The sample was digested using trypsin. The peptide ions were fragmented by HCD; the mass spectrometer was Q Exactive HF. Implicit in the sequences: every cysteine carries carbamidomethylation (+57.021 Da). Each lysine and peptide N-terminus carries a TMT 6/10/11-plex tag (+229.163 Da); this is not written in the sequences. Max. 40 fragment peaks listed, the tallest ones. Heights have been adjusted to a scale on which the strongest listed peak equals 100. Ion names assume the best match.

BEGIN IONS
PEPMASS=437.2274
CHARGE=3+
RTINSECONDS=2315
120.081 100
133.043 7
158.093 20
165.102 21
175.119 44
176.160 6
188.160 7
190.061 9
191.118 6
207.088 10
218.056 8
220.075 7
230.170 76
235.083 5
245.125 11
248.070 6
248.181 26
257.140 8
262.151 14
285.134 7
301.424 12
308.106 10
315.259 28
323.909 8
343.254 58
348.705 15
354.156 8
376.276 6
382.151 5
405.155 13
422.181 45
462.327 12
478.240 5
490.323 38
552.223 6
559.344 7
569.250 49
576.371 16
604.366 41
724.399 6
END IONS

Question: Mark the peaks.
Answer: y1 +R (175.12), y2 +S (262.15), y3 +C (422.18), y4 +F (569.25), b1 +L (343.25), b2 +F (490.32), b3 +N (604.37), y1-17 (158.09), y2-17 (245.13), y3-17 (405.16), y4-17 (552.22), b4-17 (724.40), a1 (315.26), a2 (462.33), a3 (576.37), CS-28 internal (220.08), CS internal (248.07), HF-28 internal (257.14), HF internal (285.13), FC internal (308.11), imm F (120.08), imm C(cam) (133.04), tag ion (230.17)

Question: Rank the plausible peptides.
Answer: LFNHFCSR
Match confidence: 99%

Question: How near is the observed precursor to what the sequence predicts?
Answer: Referenced to the computed m/z of 437.2273, the error is +0.3 ppm.

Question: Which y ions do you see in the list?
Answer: y1, y2, y3 and y4.